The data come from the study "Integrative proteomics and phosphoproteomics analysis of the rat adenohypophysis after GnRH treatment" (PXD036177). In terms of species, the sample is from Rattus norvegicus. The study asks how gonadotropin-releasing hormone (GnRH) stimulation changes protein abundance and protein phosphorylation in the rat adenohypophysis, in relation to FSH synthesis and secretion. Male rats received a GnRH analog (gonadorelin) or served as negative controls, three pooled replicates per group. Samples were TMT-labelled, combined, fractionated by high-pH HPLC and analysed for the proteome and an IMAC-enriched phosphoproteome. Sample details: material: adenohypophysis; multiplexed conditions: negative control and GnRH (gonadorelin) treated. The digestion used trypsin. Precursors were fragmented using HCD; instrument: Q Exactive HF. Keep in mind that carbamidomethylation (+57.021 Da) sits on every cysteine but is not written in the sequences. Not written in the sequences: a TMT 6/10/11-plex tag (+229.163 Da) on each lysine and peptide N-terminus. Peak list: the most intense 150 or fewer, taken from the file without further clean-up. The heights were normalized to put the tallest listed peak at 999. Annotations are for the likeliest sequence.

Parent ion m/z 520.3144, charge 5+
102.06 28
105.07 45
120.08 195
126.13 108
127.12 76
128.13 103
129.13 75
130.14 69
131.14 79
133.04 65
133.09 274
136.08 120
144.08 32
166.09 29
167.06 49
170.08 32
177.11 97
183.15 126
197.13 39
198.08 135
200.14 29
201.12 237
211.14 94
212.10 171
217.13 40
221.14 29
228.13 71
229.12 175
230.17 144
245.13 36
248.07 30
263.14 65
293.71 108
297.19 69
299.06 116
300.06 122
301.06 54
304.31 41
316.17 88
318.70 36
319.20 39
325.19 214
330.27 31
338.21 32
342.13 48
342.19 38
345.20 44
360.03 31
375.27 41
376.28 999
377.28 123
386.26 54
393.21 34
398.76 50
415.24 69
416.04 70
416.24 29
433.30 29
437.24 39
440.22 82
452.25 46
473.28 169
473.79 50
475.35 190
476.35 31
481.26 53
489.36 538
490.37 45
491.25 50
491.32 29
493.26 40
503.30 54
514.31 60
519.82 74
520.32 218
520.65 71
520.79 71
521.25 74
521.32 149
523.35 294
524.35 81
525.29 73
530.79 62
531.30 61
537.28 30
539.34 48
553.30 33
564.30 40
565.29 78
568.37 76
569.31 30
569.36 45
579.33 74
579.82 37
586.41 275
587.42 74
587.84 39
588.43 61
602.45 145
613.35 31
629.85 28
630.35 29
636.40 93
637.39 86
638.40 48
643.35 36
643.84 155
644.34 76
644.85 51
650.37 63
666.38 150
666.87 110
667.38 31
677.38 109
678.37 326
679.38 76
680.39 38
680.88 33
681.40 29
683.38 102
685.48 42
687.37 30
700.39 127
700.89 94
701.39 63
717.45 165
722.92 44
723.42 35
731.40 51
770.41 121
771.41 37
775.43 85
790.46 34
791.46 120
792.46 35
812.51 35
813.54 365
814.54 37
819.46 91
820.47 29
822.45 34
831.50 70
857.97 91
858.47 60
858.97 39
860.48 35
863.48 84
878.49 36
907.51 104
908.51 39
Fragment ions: 102.06: immonium E; 120.08: immonium F; 126.13: reporter ion; 127.12: reporter ion; 128.13: reporter ion; 129.13: reporter ion; 130.14: reporter ion; 131.14: reporter ion; 133.04: immonium C(cam); 230.17: whole tag; 293.71: y3++; 316.17: int. PFA; 342.13: int. PDE; 376.28: y1; 377.28: y1 iso1; 415.24: int. PFAV; 416.24: int. PFAV iso1; 473.28: b4++; 473.79: b4++ iso1; 489.36: y2; 490.37: y2 iso1; 491.25: b2; 514.31: int. PFAVV; 579.33: b6++; 579.82: b6++ iso1; 586.41: y3; 587.42: y3 iso1; 643.84: b7++; 644.34: b7++ iso1; 644.85: b7++ iso2; 685.48: y4; 700.39: b8++; 700.89: b8++ iso1; 701.39: b8++ iso2; 822.45: b10++; 857.97: b11++; 858.47: b11++ iso1; 858.97: b11++ iso2; 907.51: b12++
Rank 1: TCPKPDELPFAVVVPLK
How sure: very high, 99%
Mods: only the fixed ones
Formula: C113[13C]12H204N23[15N]3O30S
Theoretical neutral mass: 2596.5271 Da
Precursor error: +3.3 ppm
Matched intensity: 36%
Bonds covered: 12 of 16
Protein match: Beta-2-glycoprotein 1 (Apoh, A6HK92)
Residues: 22-38
Precursor neutral mass: 2596.536 Da